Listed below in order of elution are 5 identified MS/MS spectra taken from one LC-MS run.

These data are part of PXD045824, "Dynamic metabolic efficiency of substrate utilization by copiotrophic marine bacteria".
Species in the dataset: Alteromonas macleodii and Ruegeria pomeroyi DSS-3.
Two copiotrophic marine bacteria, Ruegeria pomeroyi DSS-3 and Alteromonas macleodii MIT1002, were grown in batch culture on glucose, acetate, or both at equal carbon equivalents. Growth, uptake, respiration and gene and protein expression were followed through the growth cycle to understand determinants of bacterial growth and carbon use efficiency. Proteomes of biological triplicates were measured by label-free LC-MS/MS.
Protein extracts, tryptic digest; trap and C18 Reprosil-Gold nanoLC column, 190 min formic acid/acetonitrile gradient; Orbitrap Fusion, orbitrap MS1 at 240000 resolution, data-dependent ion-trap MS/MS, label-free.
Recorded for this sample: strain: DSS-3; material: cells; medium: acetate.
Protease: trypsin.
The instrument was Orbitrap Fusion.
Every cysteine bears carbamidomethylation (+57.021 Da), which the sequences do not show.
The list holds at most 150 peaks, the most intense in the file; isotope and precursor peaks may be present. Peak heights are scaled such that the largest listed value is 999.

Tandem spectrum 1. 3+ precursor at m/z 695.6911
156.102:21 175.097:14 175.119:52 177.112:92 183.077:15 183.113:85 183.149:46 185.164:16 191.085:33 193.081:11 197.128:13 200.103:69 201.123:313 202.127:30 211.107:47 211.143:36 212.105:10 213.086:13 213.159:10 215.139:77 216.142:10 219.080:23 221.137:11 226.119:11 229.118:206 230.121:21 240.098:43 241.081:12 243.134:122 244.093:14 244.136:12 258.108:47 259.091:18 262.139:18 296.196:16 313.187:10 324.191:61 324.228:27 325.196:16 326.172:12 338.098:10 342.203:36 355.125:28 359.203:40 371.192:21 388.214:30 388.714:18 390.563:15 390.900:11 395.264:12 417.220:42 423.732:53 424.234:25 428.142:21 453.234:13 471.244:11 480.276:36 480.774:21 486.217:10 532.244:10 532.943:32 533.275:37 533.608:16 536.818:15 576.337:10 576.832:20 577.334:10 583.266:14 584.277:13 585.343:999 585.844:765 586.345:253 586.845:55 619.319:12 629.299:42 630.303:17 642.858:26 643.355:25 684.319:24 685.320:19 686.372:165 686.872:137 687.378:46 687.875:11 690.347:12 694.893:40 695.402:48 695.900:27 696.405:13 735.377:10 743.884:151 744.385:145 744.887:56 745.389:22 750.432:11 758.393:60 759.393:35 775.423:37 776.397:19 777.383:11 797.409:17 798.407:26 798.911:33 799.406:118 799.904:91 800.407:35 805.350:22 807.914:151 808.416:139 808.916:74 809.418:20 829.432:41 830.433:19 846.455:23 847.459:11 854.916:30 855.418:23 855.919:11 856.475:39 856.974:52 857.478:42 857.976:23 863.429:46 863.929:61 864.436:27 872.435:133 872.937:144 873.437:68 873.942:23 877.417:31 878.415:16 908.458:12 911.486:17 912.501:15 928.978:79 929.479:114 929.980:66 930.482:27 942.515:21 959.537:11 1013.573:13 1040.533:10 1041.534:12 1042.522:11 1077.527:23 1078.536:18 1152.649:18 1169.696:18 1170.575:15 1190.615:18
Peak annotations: y1 +R at 175.12; y3 +PS at 359.20; y6 +PYR at 775.42; y6++ at 388.21; y7 +A at 846.46; y7++ at 423.73; y8 +L at 959.54; y8++ at 480.28; y9++ +L at 536.82; y10++ +P at 585.34; y11++ +D at 642.86; y12++ +S at 686.37; y13++ +D at 743.88; y14++ +Q at 807.91; y15++ +E at 872.44; y16++ +L at 928.98; b2 +EV at 229.12; b3 +L at 342.20; b4 +E at 471.24; b15++ at 863.93; y6-NH3 at 758.39; y7-NH3 at 829.43; y8-NH3 at 942.52; y10-NH3 at 1152.65; y10-H2O++ at 576.34; y10-NH3++ at 576.83; y13-NH3++ at 735.38; y14-H2O++ at 798.91; y14-NH3++ at 799.41; y15-H2O++ at 863.43; b2-H2O at 211.11; b3-H2O at 324.19; b4-H2O at 453.23; a2 at 201.12; internal PL-CO at 183.15; internal VL-CO at 185.16; internal PL at 211.14; internal DP at 213.09; internal VL at 213.16; internal LE-CO at 215.14; internal EQ-H2O at 240.10; internal LE at 243.13; internal QD at 244.09; internal EQ at 258.11; internal PLL at 324.23; internal DPL at 326.17; internal LEQ at 371.19; internal PLLA at 395.26; internal LEQD at 486.22; a2 M+1 at 202.13; internal LE-CO M+1 at 216.14; b2 M+1 at 230.12; internal LE M+1 at 244.14; b3-H2O M+1 at 325.20; y6++ M+1 at 388.71; y7++ M+1 at 424.23; y8++ M+1 at 480.77; y10-NH3++ M+1 at 577.33; y10++ M+1 at 585.84; y10++ M+2 at 586.35; y10++ M+3 at 586.85; y11++ M+1 at 643.36; y12++ M+1 at 686.87; y12++ M+2 at 687.38; y12++ M+3 at 687.88; y13++ M+1 at 744.39; y13++ M+2 at 744.89; y13++ M+3 at 745.39; y6-NH3 M+1 at 759.39; y14-NH3++ M+1 at 799.90; y14-NH3++ M+2 at 800.41; y14++ M+1 at 808.42; y14++ M+2 at 808.92; y14++ M+3 at 809.42; y7-NH3 M+1 at 830.43; y7 M+1 at 847.46; b15++ M+1 at 864.44; y15++ M+1 at 872.94; y15++ M+2 at 873.44; y15++ M+3 at 873.94; y16++ M+1 at 929.48; y16++ M+2 at 929.98; y16++ M+3 at 930.48
Best match: EVLEQDSDPLLAPYRPSR (secure, 99%)
Molecular formula: C91H145N25O31; Matched intensity: 80%
Likely interfering peptide: AQISLTFPDGNAR/2 at m/z 695.36, with b2 at 200.10; b3 at 313.19; y4 at 417.22; y5 at 532.24; y6 at 629.30; y8 at 877.42; y10 at 1077.53; y11 at 1190.62

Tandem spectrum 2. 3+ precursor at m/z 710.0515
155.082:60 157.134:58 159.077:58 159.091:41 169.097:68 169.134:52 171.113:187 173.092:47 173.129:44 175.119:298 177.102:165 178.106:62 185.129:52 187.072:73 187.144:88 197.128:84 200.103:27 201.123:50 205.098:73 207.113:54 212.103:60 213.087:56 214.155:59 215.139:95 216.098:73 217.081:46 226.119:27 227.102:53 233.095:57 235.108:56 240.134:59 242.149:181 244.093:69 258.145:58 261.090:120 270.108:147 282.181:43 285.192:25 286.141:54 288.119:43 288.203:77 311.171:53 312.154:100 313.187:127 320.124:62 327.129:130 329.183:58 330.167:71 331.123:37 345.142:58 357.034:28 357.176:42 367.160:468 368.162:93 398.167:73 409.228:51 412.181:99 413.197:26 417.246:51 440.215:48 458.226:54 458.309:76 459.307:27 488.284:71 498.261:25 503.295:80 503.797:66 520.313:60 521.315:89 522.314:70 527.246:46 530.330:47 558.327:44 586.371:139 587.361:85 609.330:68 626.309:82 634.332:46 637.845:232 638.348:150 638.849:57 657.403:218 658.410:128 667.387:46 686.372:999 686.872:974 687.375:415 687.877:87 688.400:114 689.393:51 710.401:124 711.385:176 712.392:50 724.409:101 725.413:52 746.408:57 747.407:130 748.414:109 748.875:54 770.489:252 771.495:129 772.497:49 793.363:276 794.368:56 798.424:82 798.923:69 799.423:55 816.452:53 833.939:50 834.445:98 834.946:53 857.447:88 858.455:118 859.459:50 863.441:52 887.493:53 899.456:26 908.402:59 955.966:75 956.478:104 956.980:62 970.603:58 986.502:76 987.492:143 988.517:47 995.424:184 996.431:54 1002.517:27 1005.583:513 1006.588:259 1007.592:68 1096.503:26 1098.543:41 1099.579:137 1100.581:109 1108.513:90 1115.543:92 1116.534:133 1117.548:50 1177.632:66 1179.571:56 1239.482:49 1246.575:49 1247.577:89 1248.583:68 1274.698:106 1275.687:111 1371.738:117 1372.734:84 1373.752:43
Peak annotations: y1 +R at 175.12; y3 +LE at 417.25; y4 +I at 530.33; y5 +H at 667.39; y6 +G at 724.41; y9 +PAL at 1005.58; y9++ at 503.30; y11 +GD at 1177.63; y12++ +P at 637.85; y13 +P at 1371.74; y13++ at 686.37; b2 +LT at 215.14; b3 +D at 330.17; b5 +AG at 458.23; b2-H2O at 197.13; b3-H2O at 312.15; b5-H2O at 440.22; a2 at 187.14; internal GLS-H2O at 240.13; internal DAG at 244.09; internal GLS at 258.15; internal PGD at 270.11; internal PAL at 282.18; internal TDA at 288.12; internal AGLS at 329.18; internal TDAG at 345.14; internal DAGL at 357.18; internal PPGD at 367.16; internal PPGD M+1 at 368.16; y9++ M+1 at 503.80; y12++ M+1 at 638.35; y12++ M+2 at 638.85; y13++ M+1 at 686.87; y13++ M+2 at 687.38; y13++ M+3 at 687.88; y6 M+1 at 725.41; y9 M+1 at 1006.59; y9 M+2 at 1007.59; y13 M+1 at 1372.73
Best match: LTDAGLSVPPGDPALGHILER (secure, 99%)
Molecular formula: C94H154N26O30; Matched intensity: 43%
Likely interfering peptide: AGIAISDPFCVDR/2 at m/z 710.85, with b3 at 242.15; b4 at 313.19; y6 at 793.36; y8 at 995.42; y9 at 1108.51; b12 at 1246.58

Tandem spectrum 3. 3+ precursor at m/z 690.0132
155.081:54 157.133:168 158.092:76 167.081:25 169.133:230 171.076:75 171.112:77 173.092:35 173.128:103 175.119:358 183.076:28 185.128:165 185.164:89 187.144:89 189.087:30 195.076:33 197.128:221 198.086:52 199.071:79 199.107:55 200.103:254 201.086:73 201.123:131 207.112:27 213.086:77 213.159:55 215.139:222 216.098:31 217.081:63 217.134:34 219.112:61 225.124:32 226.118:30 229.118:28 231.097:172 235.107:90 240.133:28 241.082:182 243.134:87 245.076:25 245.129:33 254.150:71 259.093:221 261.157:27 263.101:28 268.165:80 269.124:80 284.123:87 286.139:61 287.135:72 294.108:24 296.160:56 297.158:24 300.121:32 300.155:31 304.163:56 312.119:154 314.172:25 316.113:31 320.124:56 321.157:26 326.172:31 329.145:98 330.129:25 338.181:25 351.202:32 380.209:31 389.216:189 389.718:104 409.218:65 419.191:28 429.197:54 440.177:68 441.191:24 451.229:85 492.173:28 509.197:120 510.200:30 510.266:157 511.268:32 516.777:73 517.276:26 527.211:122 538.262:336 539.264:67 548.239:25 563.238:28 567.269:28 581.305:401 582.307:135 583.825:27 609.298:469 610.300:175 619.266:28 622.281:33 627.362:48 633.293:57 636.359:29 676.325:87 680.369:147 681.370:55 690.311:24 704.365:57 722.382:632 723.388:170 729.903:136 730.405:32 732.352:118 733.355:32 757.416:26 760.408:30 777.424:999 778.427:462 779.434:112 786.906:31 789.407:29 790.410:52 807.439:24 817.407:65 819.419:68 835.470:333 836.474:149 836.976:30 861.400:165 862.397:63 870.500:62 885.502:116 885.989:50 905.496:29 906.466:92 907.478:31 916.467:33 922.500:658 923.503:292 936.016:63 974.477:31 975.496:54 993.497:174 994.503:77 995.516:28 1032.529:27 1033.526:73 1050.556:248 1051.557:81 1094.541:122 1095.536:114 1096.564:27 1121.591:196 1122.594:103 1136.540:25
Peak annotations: y1 +R at 175.12; y2 +Y at 338.18; y3 +A at 409.22; y4 +T at 510.27; y5 +A at 581.31; y6 +V at 680.37; y7 +P at 777.42; y7++ at 389.22; y8 +E at 906.47; y9 +S at 993.50; y10 +T at 1094.54; b2 +LA at 185.13; b3 +E at 314.17; b4 +D at 429.20; b6 +FG at 633.29; b7 +V at 732.35; b8 +E at 861.40; b9 +I at 974.48; y1-NH3 at 158.09; y2-NH3 at 321.16; y7-H2O++ at 380.21; y9-H2O at 975.50; b3-H2O at 296.16; a2 at 157.13; a7 at 704.37; internal PVA at 268.17; internal GVE at 286.14; internal FGV at 304.16; internal AED at 316.11; internal DFG at 320.12; internal EPV at 326.17; internal DFGV at 419.19; y7++ M+1 at 389.72; y4 M+1 at 511.27; y5 M+1 at 582.31; y6 M+1 at 681.37; b7 M+1 at 733.36; y7 M+1 at 778.43; y7 M+2 at 779.43; b8 M+1 at 862.40; y9 M+1 at 994.50; y10 M+1 at 1095.54
Best match: LAEDFGVEITSEPVATAYR (secure, 99%)
Molecular formula: C92H142N22O32; Matched intensity: 35%

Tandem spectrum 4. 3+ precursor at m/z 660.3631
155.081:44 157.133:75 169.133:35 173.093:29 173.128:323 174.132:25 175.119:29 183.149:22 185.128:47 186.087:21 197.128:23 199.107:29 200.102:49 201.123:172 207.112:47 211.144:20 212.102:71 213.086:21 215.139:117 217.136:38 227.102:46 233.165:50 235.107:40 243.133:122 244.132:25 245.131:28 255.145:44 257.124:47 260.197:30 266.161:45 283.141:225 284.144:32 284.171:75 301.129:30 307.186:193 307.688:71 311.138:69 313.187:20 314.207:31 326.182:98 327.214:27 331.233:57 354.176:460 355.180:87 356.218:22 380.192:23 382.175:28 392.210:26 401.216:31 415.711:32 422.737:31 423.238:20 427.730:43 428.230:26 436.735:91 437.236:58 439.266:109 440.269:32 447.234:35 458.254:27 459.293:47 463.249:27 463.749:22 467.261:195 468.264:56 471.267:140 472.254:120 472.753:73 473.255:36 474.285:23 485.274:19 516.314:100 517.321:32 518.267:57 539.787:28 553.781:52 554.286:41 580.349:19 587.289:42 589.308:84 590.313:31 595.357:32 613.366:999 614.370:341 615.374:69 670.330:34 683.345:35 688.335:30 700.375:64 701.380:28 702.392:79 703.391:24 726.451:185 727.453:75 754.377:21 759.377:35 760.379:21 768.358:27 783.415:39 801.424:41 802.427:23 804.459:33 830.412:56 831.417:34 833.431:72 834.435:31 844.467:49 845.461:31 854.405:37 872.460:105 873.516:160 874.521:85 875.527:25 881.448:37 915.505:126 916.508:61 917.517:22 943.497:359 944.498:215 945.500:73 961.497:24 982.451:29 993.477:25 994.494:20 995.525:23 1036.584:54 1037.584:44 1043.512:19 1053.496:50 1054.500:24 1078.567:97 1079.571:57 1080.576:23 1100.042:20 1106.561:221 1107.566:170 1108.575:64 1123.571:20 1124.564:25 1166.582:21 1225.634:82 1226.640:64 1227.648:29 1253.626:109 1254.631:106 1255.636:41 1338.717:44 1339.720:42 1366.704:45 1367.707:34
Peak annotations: y2 +IK at 260.20; y3 +A at 331.23; y5 +GA at 459.29; y6 +G at 516.31; y7 +P at 613.37; y7++ at 307.19; y8 +L at 726.45; y9 +F at 873.52; y10 +Y at 1036.58; b3 +LGR at 327.21; b4 +F at 474.29; b6 +PE at 700.38; b7 +T at 801.42; b7++ at 401.22; b8 +A at 872.46; b8++ at 436.74; b9 +A at 943.50; b9++ at 472.25; b10 +Y at 1106.56; b10++ at 553.78; b11 +F at 1253.63; b12 +L at 1366.70; y3-NH3 at 314.21; b6-NH3 at 683.35; b7-H2O at 783.42; b7-H2O++ at 392.21; b8-H2O++ at 427.73; b9-H2O++ at 463.25; a8 at 844.47; a9 at 915.51; a10 at 1078.57; a11 at 1225.63; a12 at 1338.72; internal PG at 155.08; internal AI-CO at 157.13; internal TA at 173.09; internal LP-CO at 183.15; internal AI at 185.13; internal GGA at 186.09; internal PE-CO at 199.11; internal GAA at 200.10; internal AY-CO at 207.11; internal LP at 211.14; internal PGG at 212.10; internal PE at 227.10; internal AY at 235.11; internal FP at 245.13; internal GGAA at 257.12; internal PGGA at 283.14; internal YF at 311.14; internal GAAI at 313.19; internal PGGAA at 354.18; internal AYF at 382.18; internal PGGAAI at 467.26; internal PGGA M+1 at 284.14; y7++ M+1 at 307.69; internal PGGAA M+1 at 355.18; b8-H2O++ M+1 at 428.23; b8++ M+1 at 437.24; b9-H2O++ M+1 at 463.75; internal PGGAAI M+1 at 468.26; b9++ M+1 at 472.75; b9++ M+2 at 473.26; y6 M+1 at 517.32; b10++ M+1 at 554.29; y7 M+1 at 614.37; y7 M+2 at 615.37; b6 M+1 at 701.38; y8 M+1 at 727.45; b7 M+1 at 802.43; y9 M+1 at 874.52; y9 M+2 at 875.53; a9 M+1 at 916.51; a9 M+2 at 917.52; b9 M+1 at 944.50; b9 M+2 at 945.50; y10 M+1 at 1037.58; a10 M+1 at 1079.57; a10 M+2 at 1080.58; b10 M+1 at 1107.57; b10 M+2 at 1108.58; a11 M+1 at 1226.64; a11 M+2 at 1227.65; b11 M+1 at 1254.63; b11 M+2 at 1255.64; a12 M+1 at 1339.72; b12 M+1 at 1367.71
Best match: LGRFPETAAYFLPGGAAIK (secure, 99%)
Molecular formula: C94H143N23O24; Matched intensity: 72%
Likely interfering peptide: SLLELAQARPEDLGDAQMLAAYHK/4 at m/z 660.84, with b2 at 201.12; y2 at 284.17; y3 at 447.23; y4 at 518.27; y5 at 589.31; y6 at 702.39; y7 at 833.43; y8 at 961.50

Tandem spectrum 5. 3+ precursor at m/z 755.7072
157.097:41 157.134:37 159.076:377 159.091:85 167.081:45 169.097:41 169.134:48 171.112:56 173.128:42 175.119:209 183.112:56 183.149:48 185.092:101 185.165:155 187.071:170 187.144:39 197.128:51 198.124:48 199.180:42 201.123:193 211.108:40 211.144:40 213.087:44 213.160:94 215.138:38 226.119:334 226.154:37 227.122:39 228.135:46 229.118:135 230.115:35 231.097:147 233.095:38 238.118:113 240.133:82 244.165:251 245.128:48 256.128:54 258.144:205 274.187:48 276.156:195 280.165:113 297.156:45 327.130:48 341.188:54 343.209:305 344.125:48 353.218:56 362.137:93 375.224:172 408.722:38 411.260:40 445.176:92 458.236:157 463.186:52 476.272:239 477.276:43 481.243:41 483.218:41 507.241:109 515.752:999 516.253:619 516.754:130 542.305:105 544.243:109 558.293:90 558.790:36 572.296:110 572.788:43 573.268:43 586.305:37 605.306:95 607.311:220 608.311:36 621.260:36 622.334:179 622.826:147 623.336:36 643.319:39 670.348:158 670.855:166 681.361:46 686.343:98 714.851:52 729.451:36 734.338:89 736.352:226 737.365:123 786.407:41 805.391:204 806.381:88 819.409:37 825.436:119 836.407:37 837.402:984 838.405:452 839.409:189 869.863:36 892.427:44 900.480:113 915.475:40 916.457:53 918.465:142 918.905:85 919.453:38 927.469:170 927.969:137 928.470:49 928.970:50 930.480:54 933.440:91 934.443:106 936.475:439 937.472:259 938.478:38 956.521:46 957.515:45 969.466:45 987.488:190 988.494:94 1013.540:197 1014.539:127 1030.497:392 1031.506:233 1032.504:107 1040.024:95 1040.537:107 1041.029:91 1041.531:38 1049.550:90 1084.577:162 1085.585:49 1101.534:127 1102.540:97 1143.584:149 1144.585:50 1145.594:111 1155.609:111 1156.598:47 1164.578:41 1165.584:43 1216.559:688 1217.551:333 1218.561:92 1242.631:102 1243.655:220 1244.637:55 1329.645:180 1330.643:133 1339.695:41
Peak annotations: y2 +EK at 276.16; y3 +V at 375.22; y4 +T at 476.27; y5 +M at 607.31; y6 +E at 736.35; y7 +T at 837.40; y8 +V at 936.48; y9 +L at 1049.55; y10 +D at 1164.58; y16++ at 927.47; y18++ +PQ at 1040.02; b2 +DA at 187.07; b5 +PQA at 483.22; b9 at 1030.50; b9++ at 515.75; b10 +A at 1101.53; b11 +D at 1216.56; b12 +L at 1329.65; y2-H2O at 258.14; y8-H2O at 918.47; y8-NH3 at 919.45; b9-NH3++ at 507.24; a2 at 159.08; a3 at 256.13; internal AP at 169.10; internal VT-CO at 173.13; internal VT-H2O at 183.11; internal LV-CO at 185.17; internal PQ-CO at 198.12; internal VT at 201.12; internal TE-H2O at 213.09; internal LV at 213.16; internal PQ at 226.12; internal DL at 229.12; internal TE at 231.10; internal MT at 233.10; internal APQ at 297.16; internal TEM-H2O at 344.13; internal TEM at 362.14; internal TEMT at 463.19; internal PQ M+1 at 227.12; y4 M+1 at 477.28; b9++ M+1 at 516.25; b9++ M+2 at 516.75; y5 M+1 at 608.31; y7 M+1 at 838.41; y7 M+2 at 839.41; y16++ M+1 at 927.97; y16++ M+2 at 928.47; y16++ M+3 at 928.97; y8 M+1 at 937.47; y8 M+2 at 938.48; b9 M+1 at 1031.51; b9 M+2 at 1032.50; b10 M+1 at 1102.54; y10 M+1 at 1165.58; b12 M+1 at 1330.64
Best match: DAPQALRDYADLVTEMTVEK (secure, 99%)
Molecular formula: C97H157N25O35S; Matched intensity: 57%